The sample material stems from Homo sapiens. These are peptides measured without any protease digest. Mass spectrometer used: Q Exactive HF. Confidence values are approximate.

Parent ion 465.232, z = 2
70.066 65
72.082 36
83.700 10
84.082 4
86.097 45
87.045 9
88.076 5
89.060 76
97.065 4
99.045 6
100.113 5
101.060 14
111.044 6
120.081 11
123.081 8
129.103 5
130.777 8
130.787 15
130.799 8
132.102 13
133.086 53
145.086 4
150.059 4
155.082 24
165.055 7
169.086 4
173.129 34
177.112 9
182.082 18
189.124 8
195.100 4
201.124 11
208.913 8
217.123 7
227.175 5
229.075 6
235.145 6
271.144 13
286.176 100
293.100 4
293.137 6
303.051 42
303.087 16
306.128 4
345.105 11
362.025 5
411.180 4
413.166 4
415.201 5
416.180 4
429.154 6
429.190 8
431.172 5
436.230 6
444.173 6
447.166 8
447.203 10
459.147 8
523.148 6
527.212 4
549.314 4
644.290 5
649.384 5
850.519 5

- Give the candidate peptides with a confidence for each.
  SLDDNVPGL
Estimated confidence: near certain, 98%
Could also be: n/a

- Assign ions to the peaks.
  y1 = 132.10; y2 = 189.12; y3 = 286.18; b2 = 201.12; b4 = 431.17; b6 = 644.29; b4-18 = 413.17; b5-18 = 527.21; a2 = 173.13; internal DDN = 345.11; internal DDNV = 444.17; immonium P = 70.07; immonium V = 72.08; immonium L/I = 86.10

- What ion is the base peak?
  The signal at m/z 286.176 is annotated y3: the last 3 residues (PGL), charge 1+.

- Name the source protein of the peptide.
  Putative protein MSS51 homolog, mitochondrial (MSS51, Q4VC12), residues 49 to 57.

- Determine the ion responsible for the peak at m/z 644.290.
  Ion: b6. m/z: 644.290. Corresponds to the first 6 residues (SLDDNV), charge 1+.

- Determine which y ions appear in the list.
  y1, y2 and y3.